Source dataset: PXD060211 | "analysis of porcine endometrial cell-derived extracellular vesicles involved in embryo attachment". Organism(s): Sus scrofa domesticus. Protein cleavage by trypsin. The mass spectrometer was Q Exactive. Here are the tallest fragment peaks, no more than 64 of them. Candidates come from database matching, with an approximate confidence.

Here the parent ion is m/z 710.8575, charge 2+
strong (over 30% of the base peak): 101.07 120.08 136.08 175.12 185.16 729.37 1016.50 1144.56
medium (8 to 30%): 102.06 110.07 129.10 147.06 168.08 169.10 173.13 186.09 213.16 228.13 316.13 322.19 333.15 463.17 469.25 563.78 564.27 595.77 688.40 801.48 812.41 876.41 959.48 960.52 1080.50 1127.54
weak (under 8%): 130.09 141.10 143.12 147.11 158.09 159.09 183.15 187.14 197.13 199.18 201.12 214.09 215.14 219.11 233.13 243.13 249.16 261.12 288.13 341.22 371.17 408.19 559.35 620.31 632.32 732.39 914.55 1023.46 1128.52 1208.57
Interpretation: LVQGFM(ox)PYFFR [0.99]
Modified residues: oxidation on M6; Formula: C70H97N15O15S; Calculated mass: 1419.7009 Da; Explained intensity: 65%; Cleavages seen: 9 of 10; Observed mass: 1419.700 Da; Stretches of unproven order: L1-V2
Labelled peaks:
- 101.07: imm(Q)
- 120.08: imm(F)
- 136.08: imm(Y)
- 158.09: y1-NH3+
- 175.12: y1+
- 185.16: a2+
- 186.09: int. QG
- 213.16: b2+
- 228.13: int. VQ
- 233.13: int. PY-CO
- 261.12: int. PY
- 322.19: y2+
- 333.15: int. QGF
- 341.22: b3+
- 408.19: int. PYF
- 469.25: y3+
- 632.32: y4+
- 729.37: y5+
- 812.41: y6-CH4SO+
- 876.41: y6+
- 959.48: y7-CH4SO+
- 1016.50: y8-CH4SO+
- 1023.46: y7+
- 1080.50: y8+
- 1144.56: y9-CH4SO+
- 1208.57: y9+